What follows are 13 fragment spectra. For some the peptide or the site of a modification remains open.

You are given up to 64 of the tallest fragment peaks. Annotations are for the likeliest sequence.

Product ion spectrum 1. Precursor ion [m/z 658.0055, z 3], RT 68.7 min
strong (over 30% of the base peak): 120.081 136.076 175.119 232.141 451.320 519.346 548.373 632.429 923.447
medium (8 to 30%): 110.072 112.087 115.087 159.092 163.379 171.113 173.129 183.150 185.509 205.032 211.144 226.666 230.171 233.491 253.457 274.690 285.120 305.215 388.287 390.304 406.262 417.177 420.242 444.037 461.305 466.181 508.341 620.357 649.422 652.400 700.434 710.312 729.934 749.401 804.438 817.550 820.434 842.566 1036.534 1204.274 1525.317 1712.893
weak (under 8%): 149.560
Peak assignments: [(175.12, "y1"), (232.14, "y2"), (710.31, "y6"), (406.26, "b1"), (620.36, "b3"), (749.40, "b4"), (820.43, "b5"), (923.45, "b6"), (1036.53, "b7"), (112.09, "imm(R-NH3)"), (136.08, "imm(Y)"), (305.22, "tag ion")]
What it could be:
- (tmtpro)-TVDEACLLLAEYN(deam)GR	good

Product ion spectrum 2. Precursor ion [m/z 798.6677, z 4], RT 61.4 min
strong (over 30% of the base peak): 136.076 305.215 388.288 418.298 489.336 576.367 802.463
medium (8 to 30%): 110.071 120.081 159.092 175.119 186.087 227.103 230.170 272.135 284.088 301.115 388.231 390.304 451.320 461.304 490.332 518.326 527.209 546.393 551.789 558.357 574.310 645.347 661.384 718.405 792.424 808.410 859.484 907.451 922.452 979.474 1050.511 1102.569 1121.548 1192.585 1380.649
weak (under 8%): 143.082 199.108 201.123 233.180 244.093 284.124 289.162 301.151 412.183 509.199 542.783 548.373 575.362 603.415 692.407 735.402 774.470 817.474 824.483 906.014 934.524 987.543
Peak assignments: [(175.12, "y1"), (289.16, "y2"), (388.23, "y3"), (574.31, "y4"), (645.35, "y5"), (808.41, "y6"), (922.45, "y7"), (979.47, "y8"), (1050.51, "y9"), (1121.55, "y10"), (1192.59, "y11"), (1380.65, "y13"), (418.30, "b1"), (489.34, "b2"), (576.37, "b3"), (802.46, "b5"), (859.48, "b6"), (987.54, "b7"), (1102.57, "b8"), (906.01, "b11++"), (934.52, "b12++"), (272.14, "y2-NH3"), (558.36, "b3-H2O"), (390.30, "a1"), (548.37, "a3"), (774.47, "a5"), (143.08, "AA internal"), (186.09, "GQ internal"), (199.11, "PE-CO internal"), (227.10, "PE internal"), (244.09, "QD internal"), (284.12, "PEG internal"), (301.12, "GQD internal"), (412.18, "PEGQ internal"), (490.33, "K(tmtpro)G internal"), (527.21, "PEGQD internal"), (546.39, "LK(tmtpro) internal"), (603.42, "LK(tmtpro)G internal"), (692.41, "K(tmtpro)GMA internal"), (824.48, "DYLK(tmtpro) internal"), (136.08, "imm(Y)"), (159.09, "imm(W)"), (305.22, "tag ion")]
What it could be:
- (tmtpro)-IASPEGQDYLK(tmtpro)GMAAAGNYAWVNR picked at isotope +1	firm

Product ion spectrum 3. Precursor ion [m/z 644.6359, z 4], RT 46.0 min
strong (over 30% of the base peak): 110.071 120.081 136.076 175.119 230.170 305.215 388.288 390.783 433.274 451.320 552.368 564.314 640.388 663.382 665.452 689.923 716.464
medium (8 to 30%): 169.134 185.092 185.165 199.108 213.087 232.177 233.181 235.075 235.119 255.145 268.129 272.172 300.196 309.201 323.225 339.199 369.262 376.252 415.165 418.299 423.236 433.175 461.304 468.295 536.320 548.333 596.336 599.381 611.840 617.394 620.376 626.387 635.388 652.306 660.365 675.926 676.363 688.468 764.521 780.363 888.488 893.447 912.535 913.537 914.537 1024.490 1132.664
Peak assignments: [(451.32, "y1"), (552.37, "y2"), (665.45, "y3"), (764.52, "y4"), (376.25, "b1"), (433.27, "b2"), (564.31, "b3"), (663.38, "b4"), (640.39, "b7++"), (689.92, "b8++"), (536.32, "a3"), (635.39, "a4"), (433.18, "PTSM(ox) internal"), (599.38, "PSK(tmtpro)-H2O internal"), (617.39, "PSK(tmtpro) internal"), (716.46, "VPSK(tmtpro) internal"), (305.22, "tag ion")]
What it could be:
- (tmtpro)-AGMVPSK(tmtpro)VPTSM(ox)VLTK(tmtpro) picked at isotope +1	firm

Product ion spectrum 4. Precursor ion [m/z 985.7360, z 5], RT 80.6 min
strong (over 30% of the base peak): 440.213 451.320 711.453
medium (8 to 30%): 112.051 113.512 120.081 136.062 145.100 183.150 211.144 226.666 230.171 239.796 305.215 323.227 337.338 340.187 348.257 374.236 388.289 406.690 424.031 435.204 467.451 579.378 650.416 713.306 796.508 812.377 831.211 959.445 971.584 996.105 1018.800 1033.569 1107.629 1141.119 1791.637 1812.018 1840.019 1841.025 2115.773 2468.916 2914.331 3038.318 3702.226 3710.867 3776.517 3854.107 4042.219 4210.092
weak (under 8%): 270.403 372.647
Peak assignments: [(451.32, "y1"), (579.38, "y2"), (650.42, "y3"), (711.45, "y7++"), (796.51, "y9++"), (1033.57, "y13++"), (440.21, "b1"), (713.31, "b4"), (812.38, "b5"), (959.45, "b6"), (340.19, "EPL internal"), (971.58, "PEK(tmtpro)LAQ internal"), (120.08, "imm(F)"), (305.22, "tag ion")]
What it could be:
- (tmtpro)-C(diox)SEGVFLLTTTPRPVIVEPLEQLDDEDGLPEK(tmtpro)LAQK(tmtpro)	tentative

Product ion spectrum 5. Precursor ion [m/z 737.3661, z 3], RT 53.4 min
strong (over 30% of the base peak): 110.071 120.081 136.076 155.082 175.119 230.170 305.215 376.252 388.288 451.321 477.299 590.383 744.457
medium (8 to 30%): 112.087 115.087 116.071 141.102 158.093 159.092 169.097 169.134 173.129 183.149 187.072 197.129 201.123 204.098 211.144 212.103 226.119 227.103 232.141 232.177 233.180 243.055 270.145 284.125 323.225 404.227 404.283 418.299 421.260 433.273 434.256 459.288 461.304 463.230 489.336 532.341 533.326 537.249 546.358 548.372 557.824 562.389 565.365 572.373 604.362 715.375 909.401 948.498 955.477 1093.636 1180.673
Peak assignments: [(204.10, "y2"), (376.25, "b1"), (477.30, "b2"), (590.38, "b3"), (744.46, "b5"), (187.07, "y2-NH3"), (459.29, "b2-H2O"), (572.37, "b3-H2O"), (562.39, "a3"), (212.10, "GPG internal"), (226.12, "GPA internal"), (284.13, "GPE internal"), (305.22, "tag ion")]
What it could be:
- (tmtpro)-ATIPGPPM(ox)GPGPAMGPEGAAN	tentative
- (tmtpro)-ATIPGPPMGPGPAM(ox)GPEGAAN	speculative
Localization is not certain.

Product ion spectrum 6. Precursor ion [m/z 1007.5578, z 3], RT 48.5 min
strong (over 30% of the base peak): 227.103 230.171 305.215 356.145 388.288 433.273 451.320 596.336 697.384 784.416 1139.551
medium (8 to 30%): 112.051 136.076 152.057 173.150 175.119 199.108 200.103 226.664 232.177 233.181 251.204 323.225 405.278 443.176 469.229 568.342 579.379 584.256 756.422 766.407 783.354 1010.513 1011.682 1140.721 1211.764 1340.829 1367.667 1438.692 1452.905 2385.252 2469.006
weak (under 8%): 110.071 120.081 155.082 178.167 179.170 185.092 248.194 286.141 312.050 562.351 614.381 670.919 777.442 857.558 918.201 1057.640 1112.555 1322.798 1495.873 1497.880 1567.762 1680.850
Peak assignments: [(451.32, "y1"), (579.38, "y2"), (1011.68, "y3"), (1140.72, "y4"), (1211.76, "y5"), (1452.91, "y7"), (433.27, "b1"), (596.34, "b2"), (697.38, "b3"), (784.42, "b4"), (1010.51, "b6"), (1139.55, "b7"), (1367.67, "b9"), (1438.69, "b10"), (562.35, "y2-NH3"), (1322.80, "y6-NH3"), (766.41, "b4-H2O"), (405.28, "a1"), (568.34, "a2"), (756.42, "a4"), (185.09, "SP internal"), (199.11, "PE-CO internal"), (200.10, "AQ internal"), (227.10, "PE internal"), (286.14, "TSP internal"), (356.15, "PEE internal"), (443.18, "SPEE internal"), (469.23, "PEEI internal"), (584.26, "PEEID internal"), (136.08, "imm(Y)"), (305.22, "tag ion")]
What it could be:
- (tmtpro)-QYTSPEEIDAQLQAEK(tmtpro)QK(tmtpro) picked at isotope +2	good

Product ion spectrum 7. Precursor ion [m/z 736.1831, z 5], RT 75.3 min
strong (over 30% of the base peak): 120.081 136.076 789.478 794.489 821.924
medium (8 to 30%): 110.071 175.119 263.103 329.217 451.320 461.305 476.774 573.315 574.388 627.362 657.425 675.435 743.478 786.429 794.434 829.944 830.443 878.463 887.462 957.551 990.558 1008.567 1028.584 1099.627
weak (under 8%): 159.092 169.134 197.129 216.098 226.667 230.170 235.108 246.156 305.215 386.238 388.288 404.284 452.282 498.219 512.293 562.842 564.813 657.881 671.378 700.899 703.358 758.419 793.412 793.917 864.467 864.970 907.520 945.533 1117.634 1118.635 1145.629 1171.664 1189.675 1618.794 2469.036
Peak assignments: [(451.32, "y1"), (246.16, "y3+++"), (562.84, "y6++"), (627.36, "y7++"), (700.90, "y8++"), (786.43, "y10++"), (829.94, "y11++"), (887.46, "y12++"), (452.28, "b1"), (794.43, "b4"), (907.52, "b5"), (1008.57, "b6"), (1145.63, "b7"), (573.32, "b7++"), (671.38, "b9++"), (793.41, "b11++"), (821.92, "b12++"), (878.46, "b13++"), (990.56, "b6-H2O"), (1117.63, "a7"), (169.13, "PV-CO internal"), (197.13, "PV internal"), (235.11, "FD-CO internal"), (263.10, "FD internal"), (498.22, "PVEDG internal"), (110.07, "imm(H)"), (120.08, "imm(F)"), (305.22, "tag ion"), (793.92, "b11++ iso1"), (830.44, "y11++ iso1"), (1118.64, "a7 iso1")]
What it could be:
- (tmtpro)-FNLDLTHPVEDGIFDSGNFEQFLREK(tmtpro) picked at isotope +1	firm

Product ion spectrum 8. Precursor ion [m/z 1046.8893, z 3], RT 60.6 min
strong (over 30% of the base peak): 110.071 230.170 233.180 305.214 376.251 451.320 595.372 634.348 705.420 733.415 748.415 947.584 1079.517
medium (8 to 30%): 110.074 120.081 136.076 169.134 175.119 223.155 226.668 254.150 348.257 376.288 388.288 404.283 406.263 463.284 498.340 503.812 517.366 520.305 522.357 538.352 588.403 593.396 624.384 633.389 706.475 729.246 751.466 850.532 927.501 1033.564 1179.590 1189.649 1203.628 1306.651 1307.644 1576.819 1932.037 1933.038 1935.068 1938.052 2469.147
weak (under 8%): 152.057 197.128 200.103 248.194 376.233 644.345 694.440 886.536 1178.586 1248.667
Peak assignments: [(451.32, "y1"), (522.36, "y2"), (593.40, "y3"), (706.48, "y4"), (1203.63, "y19++"), (376.25, "b1"), (463.28, "b2"), (520.31, "b3"), (634.35, "b5"), (733.42, "b6"), (348.26, "a1"), (705.42, "a6"), (254.15, "GVP internal"), (305.21, "tag ion")]
What it could be:
- (tmtpro)-ASGGGVPTDEEQATGLEREIMLAAK(tmtpro)	good

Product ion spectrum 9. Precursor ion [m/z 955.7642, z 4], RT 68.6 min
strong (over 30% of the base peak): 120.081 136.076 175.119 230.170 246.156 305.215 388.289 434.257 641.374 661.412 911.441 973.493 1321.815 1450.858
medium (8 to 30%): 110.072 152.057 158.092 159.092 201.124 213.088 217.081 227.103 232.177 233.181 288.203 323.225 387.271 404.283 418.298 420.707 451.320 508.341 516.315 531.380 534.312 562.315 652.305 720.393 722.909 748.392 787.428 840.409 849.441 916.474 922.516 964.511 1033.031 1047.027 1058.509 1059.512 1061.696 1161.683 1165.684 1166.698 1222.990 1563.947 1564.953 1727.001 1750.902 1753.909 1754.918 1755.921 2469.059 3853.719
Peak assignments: [(175.12, "y1"), (288.20, "y2"), (387.27, "y3"), (516.32, "y4"), (1061.70, "y6"), (1321.82, "y8"), (661.41, "y8++"), (1450.86, "y9"), (1563.95, "y10"), (1727.00, "y11"), (434.26, "b1"), (562.32, "b2"), (748.39, "b3"), (849.44, "b4"), (641.37, "b5++"), (722.91, "b6++"), (787.43, "b7++"), (916.47, "b9++"), (973.49, "b10++"), (1047.03, "b11++"), (158.09, "y1-NH3"), (720.39, "a3"), (227.10, "EP internal"), (120.08, "imm(F)"), (136.08, "imm(Y)"), (159.09, "imm(W)"), (305.22, "tag ion"), (1564.95, "y10 iso1")]
What it could be:
- (tmtpro)-EQWTK(tmtpro)YEEENFYLEPYLK(tmtpro)EVIR picked at isotope +1	firm

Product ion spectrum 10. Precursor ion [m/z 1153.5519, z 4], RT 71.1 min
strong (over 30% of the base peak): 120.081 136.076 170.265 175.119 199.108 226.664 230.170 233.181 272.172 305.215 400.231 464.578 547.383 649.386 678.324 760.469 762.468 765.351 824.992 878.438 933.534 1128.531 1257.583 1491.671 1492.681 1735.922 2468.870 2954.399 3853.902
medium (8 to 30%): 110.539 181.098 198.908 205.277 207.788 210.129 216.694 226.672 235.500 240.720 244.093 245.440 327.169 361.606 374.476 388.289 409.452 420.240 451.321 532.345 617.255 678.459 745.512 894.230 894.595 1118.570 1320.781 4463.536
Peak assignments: [(175.12, "y1"), (272.17, "y2"), (400.23, "y3"), (678.32, "y5"), (765.35, "y6"), (878.44, "y7"), (1128.53, "y9"), (1257.58, "y10"), (1491.67, "y12"), (649.39, "b4"), (762.47, "b5"), (760.47, "b9++"), (824.99, "b10++"), (327.17, "QPT internal"), (120.08, "imm(F)"), (136.08, "imm(Y)"), (305.22, "tag ion"), (1492.68, "y12 iso1")]
What it could be:
- (tmtpro)-SLGSLPK(tmtpro)VEETDM(ox)EDEFEQPTMSFESYLSYDQPR picked at isotope +2	tentative
- (tmtpro)-SLGSLPK(tmtpro)VEETDMEDEFEQPTM(ox)SFESYLSYDQPR picked at isotope +2	speculative
Localization is not certain.

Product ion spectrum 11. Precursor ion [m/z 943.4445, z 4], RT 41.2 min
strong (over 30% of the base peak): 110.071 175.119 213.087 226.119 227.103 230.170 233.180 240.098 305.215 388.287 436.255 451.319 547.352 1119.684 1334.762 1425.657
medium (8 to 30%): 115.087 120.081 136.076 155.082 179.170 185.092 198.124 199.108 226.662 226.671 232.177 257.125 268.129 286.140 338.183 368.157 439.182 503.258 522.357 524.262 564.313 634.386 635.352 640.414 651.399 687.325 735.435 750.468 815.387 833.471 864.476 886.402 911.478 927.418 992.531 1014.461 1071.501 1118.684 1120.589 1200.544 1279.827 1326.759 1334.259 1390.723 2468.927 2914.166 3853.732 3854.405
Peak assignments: [(175.12, "y1"), (338.18, "y2"), (524.26, "y3"), (687.33, "y4"), (815.39, "y5"), (1071.50, "y7"), (1200.54, "y8"), (1425.66, "y10"), (547.35, "b2"), (634.39, "b3"), (735.44, "b4"), (864.48, "b5"), (992.53, "b6"), (1120.59, "b7"), (1390.72, "b10"), (268.13, "PST-H2O internal"), (286.14, "PST internal"), (439.18, "PEPD internal"), (136.08, "imm(Y)"), (305.22, "tag ion")]
What it could be:
- NK(tmtpro)STEQQQAAPEPDPSTMTPQEQQQYWYR	firm

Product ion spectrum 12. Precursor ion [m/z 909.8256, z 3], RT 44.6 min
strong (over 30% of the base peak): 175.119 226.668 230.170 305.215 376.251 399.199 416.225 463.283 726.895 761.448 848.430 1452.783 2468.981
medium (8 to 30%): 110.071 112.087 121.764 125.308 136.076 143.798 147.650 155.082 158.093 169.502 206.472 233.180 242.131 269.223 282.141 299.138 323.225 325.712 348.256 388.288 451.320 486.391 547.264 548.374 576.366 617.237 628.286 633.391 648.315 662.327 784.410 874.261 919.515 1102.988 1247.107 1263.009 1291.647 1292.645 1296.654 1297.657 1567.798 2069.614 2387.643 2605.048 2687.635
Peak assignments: [(175.12, "y1"), (416.23, "y4"), (547.26, "y5"), (648.32, "y6"), (848.43, "y8"), (1452.78, "y11"), (726.90, "y11++"), (1567.80, "y12"), (784.41, "y12++"), (376.25, "b1"), (463.28, "b2"), (576.37, "b3"), (633.39, "b4"), (761.45, "b5"), (919.52, "b7"), (158.09, "y1-NH3"), (399.20, "y4-NH3"), (348.26, "a1"), (548.37, "a3"), (155.08, "PG internal"), (112.09, "imm(R-NH3)"), (305.22, "tag ion")]
What it could be:
- (tmtpro)-ASLGQASIQN(deam)GK(tmtpro)DSLTMPGSR	good

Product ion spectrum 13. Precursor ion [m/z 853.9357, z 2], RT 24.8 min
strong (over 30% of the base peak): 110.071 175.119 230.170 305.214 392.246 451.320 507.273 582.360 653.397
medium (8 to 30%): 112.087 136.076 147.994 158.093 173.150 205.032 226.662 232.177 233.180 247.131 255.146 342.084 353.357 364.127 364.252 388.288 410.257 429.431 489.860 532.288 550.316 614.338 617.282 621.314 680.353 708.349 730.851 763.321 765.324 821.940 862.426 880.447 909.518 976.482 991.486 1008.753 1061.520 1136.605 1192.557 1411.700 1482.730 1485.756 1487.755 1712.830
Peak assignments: [(451.32, "y1"), (582.36, "y2"), (653.40, "y3"), (392.25, "b1"), (507.27, "b2"), (621.31, "b3"), (708.35, "b4"), (1136.61, "y8-CH4SO"), (862.43, "b6-CH4SO"), (1061.52, "b8-CH4SO"), (1192.56, "b9-CH4SO"), (364.25, "a1"), (680.35, "a4"), (821.94, "p-CH4SO++"), (305.21, "tag ion")]
What it could be:
- (tmtpro)-SN(deam)NSM(ox)AQAMK(tmtpro)	firm

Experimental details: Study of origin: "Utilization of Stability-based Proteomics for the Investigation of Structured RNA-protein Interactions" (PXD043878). Material from Homo sapiens was analysed. Experimental condition: strain: LNCaP; material: nuclear lysate. Digestion of the proteins employed trypsin. MS instrument: Orbitrap Exploris 480 | fragmentation: HCD.